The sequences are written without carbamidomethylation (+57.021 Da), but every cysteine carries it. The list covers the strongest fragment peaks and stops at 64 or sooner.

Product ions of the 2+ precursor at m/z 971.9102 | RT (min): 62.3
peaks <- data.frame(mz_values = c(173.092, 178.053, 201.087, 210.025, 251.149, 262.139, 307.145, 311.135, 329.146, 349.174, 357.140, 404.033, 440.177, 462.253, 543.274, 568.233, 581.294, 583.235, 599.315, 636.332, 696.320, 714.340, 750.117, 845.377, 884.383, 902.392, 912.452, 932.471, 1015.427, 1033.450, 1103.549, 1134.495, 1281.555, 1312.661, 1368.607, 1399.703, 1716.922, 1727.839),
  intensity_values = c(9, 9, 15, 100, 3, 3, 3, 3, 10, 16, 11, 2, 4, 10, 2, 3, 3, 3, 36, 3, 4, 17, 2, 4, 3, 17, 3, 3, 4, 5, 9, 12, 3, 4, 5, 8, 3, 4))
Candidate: AETGSESFTMGMN(deam)HLSDK (0.99)
PTMs: deamidation on N13; Theoretical neutral mass: 1941.8084 Da; Error: -1.3 ppm; Share of listed intensity explained: 47%; Bonds covered: 12 of 17; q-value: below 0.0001; From protein: Cystein proteinase inhibitor protein salarin (salarin, Q70SU8); Species: Salmo salar; Neutral mass: 1941.806 Da; Stretches of unproven order: A1-E2, T3-E6, D17-K18
Annotated peaks: {"173.092": "a2", "201.087": "b2", "251.149": "int(HL)", "262.139": "y2", "349.174": "y3", "462.253": "y4", "581.294": "y5-H2O", "599.315": "y5", "696.320": "y6-H2O", "714.340": "y6", "845.377": "y7", "884.383": "y8-H2O", "902.392": "y8", "1015.427": "y9-H2O", "1033.450": "y9", "1134.495": "y10", "1281.555": "y11", "1368.607": "y12"}

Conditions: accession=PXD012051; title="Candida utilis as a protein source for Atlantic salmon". organism=Salmo salar. Sample details: material: blood plasma. Proteins were proteolysed with trypsin. Instrument = Q Exactive.